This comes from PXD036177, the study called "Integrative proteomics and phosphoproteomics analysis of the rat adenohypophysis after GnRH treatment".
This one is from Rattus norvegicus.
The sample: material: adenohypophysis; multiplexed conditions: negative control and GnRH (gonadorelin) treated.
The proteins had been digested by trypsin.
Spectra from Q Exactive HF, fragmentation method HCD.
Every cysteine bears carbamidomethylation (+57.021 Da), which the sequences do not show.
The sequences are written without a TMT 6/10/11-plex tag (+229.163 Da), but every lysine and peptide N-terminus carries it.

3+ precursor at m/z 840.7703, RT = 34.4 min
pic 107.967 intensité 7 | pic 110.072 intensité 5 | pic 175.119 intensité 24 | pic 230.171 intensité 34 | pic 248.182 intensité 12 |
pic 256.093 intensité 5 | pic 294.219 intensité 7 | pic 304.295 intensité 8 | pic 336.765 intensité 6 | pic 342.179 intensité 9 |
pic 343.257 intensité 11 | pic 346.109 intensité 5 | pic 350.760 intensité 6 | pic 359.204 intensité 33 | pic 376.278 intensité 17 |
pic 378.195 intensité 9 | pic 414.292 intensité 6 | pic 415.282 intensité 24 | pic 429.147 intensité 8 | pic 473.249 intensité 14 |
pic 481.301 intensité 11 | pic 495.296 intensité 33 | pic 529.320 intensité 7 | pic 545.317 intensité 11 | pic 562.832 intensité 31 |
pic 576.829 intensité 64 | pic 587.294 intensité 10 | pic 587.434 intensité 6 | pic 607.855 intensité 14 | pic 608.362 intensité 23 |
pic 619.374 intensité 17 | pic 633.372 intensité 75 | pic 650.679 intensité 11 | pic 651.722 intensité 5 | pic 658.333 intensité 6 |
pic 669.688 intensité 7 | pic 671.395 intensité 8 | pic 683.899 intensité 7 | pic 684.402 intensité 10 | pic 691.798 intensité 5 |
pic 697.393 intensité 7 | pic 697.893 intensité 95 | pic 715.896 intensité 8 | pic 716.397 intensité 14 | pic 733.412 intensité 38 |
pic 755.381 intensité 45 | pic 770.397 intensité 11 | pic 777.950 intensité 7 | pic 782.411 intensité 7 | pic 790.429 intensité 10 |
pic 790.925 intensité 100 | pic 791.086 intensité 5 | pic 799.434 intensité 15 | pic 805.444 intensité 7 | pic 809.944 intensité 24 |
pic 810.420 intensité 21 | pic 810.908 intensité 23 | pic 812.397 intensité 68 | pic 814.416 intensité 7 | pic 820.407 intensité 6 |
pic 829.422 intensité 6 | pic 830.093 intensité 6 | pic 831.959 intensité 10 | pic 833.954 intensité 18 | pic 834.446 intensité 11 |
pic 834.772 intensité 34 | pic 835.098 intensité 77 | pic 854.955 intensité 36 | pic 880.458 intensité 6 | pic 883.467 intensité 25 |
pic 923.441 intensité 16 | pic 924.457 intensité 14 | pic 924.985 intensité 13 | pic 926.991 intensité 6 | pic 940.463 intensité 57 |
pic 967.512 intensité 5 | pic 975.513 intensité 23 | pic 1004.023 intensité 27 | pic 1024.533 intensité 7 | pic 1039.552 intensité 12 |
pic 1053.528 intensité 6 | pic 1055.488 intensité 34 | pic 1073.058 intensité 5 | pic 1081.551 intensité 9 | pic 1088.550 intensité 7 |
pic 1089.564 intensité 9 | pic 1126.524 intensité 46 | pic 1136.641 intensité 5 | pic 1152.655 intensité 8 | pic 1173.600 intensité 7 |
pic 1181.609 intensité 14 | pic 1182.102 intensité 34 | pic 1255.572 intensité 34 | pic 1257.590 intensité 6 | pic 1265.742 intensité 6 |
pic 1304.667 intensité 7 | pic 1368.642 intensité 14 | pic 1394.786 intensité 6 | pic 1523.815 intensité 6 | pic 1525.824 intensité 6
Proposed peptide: KIECYLEADQGPANNPSR (0.99)
PTMs: only the fixed ones; Monoisotopic mass: 2519.2844 Da; Precursor mass error: +1.8 ppm; Backbone bonds with an ion: 16 of 17; Protein's organism: Rattus norvegicus
Peak labels:
b9(2+) 790.925
b7(2+) 697.893
p-NH3(3+) 835.098
b6(2+) 633.372
y8 812.397
b5(2+) 576.829
y9 940.463
y11 1126.524
y7 755.381
b8(2+) 733.412
b10(2+) 854.955
cleaved tag 230.171
y12 1255.572
p-H2O(3+) 834.772
y10 1055.488
b4(2+) 495.296
y3 359.204
b11(2+) 883.467
b3(2+) 415.282
y1 175.119
y9-NH3 923.441
y13 1368.642
y4 473.249
y5 587.294
b15(2+) 1081.551
y7(2+) 378.195
y3-NH3 342.179
b5 1152.655
b1(2+) 294.219
b14(2+) 1024.533
b9-NH3(2+) 782.411
b17(2+) 1173.600
y6 658.333
b2(2+) 350.760
b7 1394.786
b6 1265.742
b1 587.434
b13(2+) 967.512